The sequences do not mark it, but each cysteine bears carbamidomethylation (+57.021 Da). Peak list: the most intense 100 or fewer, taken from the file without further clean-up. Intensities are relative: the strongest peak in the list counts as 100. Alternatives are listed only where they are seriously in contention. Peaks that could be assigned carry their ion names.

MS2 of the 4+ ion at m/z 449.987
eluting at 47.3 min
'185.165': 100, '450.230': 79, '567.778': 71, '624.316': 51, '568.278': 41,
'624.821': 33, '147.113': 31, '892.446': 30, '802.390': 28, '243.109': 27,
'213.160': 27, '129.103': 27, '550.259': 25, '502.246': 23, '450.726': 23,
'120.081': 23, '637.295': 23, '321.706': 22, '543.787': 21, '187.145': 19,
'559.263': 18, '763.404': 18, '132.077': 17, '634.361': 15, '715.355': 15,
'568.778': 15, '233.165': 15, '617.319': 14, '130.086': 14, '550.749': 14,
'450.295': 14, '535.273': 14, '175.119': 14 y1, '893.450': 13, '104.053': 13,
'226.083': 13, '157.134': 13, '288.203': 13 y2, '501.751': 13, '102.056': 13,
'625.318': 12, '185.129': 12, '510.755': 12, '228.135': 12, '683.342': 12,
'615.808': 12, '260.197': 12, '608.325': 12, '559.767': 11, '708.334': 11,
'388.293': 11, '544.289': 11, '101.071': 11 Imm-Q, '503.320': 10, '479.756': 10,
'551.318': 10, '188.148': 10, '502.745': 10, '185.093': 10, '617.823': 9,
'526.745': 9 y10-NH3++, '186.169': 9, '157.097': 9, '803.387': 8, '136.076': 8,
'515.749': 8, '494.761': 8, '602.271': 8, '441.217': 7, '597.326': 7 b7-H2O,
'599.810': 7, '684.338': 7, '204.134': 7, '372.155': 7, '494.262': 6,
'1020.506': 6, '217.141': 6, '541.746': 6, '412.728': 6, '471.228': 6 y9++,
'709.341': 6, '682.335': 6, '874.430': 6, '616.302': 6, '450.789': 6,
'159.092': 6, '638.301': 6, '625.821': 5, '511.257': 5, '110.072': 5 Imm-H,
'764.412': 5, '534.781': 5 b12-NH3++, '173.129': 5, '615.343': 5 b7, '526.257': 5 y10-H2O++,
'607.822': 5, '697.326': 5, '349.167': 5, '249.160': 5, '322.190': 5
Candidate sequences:
- KGGTVATLQAASDHGDLR | 0.90
Protein: Mitotic interactor and substrate of PLK1 (Misp, Q9D279)
Position in protein: 124-141
Protein's organism: Mus musculus
Residues the ladder does not order: K1-T7, L8-Q9, A10-D16
Another precursor seems to contribute: VLNQEEMDKIK, 3+, precursor 449.57. Ions: y1 147.113, b2 213.160, y2 260.197, y3 388.293, y4 503.320, y5 634.361, y6 763.404, y7 892.446, y8 1020.506

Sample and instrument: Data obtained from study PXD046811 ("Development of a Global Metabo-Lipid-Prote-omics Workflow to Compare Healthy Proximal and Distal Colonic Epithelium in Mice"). The sample originates from Mus musculus. Experimental condition: genotype: wild type; health: healthy. For digestion, trypsin was used. Spectra were acquired by HCD fragmentation; the instrument was Q Exactive HF-X.